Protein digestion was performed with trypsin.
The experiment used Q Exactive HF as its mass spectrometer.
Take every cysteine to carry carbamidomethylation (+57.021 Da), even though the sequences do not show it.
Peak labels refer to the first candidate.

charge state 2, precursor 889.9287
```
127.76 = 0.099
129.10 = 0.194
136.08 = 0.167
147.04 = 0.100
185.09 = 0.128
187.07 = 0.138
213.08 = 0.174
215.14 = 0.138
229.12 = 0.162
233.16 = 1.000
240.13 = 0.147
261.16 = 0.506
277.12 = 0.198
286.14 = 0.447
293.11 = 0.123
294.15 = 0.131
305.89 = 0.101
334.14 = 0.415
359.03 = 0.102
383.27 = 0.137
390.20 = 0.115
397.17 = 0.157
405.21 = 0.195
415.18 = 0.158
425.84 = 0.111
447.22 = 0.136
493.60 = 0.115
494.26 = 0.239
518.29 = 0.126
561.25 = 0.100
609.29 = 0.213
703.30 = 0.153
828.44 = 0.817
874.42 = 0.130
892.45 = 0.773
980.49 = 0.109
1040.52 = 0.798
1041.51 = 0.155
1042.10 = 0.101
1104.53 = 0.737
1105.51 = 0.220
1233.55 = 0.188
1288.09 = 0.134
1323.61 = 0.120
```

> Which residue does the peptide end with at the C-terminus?
Residue: lysine (K).

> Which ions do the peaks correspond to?
233.16: a2
828.44: y8-CH4SO
1040.52: y10-CH4SO
892.45: y8
1104.53: y10
261.16: b2
286.14: int(EGV)
334.14: int(FEG)
494.26: y4
609.29: y5
277.12: y2-NH3
129.10: y1-H2O
1233.55: y11
213.08: int(PD)
229.12: int(VE)
415.18: int(EGVE)
187.07: int(EG)
447.22: b4
294.15: y2
874.42: y8-H2O
185.09: int(PS)
390.20: b3

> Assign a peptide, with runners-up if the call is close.
- LFEGVEPDPSVDTVM[Oxidation]K (confident, 99%)

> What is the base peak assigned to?
At m/z 233.16 the ion is a2, which denotes the first 2 residues (LF), charge 1+, minus CO.

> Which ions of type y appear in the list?
y2, y4, y5, y8, y10 and y11.